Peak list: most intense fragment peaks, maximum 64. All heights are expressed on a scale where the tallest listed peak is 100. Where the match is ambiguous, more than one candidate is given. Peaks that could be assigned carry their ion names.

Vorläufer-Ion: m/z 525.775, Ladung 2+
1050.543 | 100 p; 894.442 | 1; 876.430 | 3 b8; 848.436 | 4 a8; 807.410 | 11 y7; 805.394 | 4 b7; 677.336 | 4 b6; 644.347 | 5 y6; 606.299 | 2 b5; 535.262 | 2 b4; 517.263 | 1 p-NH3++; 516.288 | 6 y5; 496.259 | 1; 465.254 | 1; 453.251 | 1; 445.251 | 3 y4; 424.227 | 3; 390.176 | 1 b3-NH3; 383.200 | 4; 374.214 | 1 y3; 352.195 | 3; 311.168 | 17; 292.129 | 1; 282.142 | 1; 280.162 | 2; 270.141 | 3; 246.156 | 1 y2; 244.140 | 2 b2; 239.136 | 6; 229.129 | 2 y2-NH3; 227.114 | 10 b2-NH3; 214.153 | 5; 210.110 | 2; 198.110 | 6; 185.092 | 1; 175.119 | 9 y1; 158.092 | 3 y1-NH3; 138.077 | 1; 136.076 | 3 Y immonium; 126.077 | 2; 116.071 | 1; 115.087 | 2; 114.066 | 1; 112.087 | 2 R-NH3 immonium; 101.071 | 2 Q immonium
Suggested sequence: SRYQAAQAR [secure]
Formula: C43H71N17O14
Bonds covered: 7 of 8
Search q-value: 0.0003
Protein: Slr0489 protein (slr0489, Q55180)
Residues: 70-78
Precursor neutral mass: 1049.535 Da
Order taken from the database: S1-R2

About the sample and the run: The sample derives from Synechocystis sp. PCC 6803. Sample conditions: strain: PCC 6803 wild type; material: cells; genotype: wild type carrying rhamnose-inducible FLAG-tagged protein plasmid; medium: CD medium, high-density cultivation; time: 24 h after rhamnose induction; extract: anti-FLAG co-immunoprecipitation eluate. The protein sample was treated with trypsin for digestion. Instrument: Q Exactive HF. Note that fragments of known charge are reported as if singly charged.